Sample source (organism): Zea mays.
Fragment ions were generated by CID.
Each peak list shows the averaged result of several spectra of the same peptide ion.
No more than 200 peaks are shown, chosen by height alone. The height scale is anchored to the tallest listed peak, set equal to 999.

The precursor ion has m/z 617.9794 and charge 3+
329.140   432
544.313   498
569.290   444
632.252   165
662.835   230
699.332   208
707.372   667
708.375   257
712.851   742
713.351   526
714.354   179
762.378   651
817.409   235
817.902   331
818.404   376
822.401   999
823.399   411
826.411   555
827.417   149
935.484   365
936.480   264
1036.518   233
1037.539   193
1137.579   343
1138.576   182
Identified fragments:
* 544.313 = y5
* 707.372 = y6
* 822.401 = y7
* 935.484 = y8
* 1036.518 = y9
* 1137.579 = y10
* 569.290 = y10^2+
* 712.851 = y12^2+
* 762.378 = y13^2+
* 826.411 = y14^2+
* 329.140 = b3
* 817.409 = y14-H2O^2+
* 817.902 = y14-NH3^2+
* 708.375 = y6 M+1
* 713.351 = y12^2+ M+1
* 818.404 = y14-NH3^2+ M+1
* 823.399 = y7 M+1
* 936.480 = y8 M+1
* 1138.576 = y10 M+1
Putative peptide: AEQVTWTTLDYSGRPK (confidence 99%)
Explained intensity: 88%
Backbone bonds with an ion: 9 of 15
Source protein: Protein SGT1 homolog (SGT1, A0A3L6DPG1)
Organism: Zea mays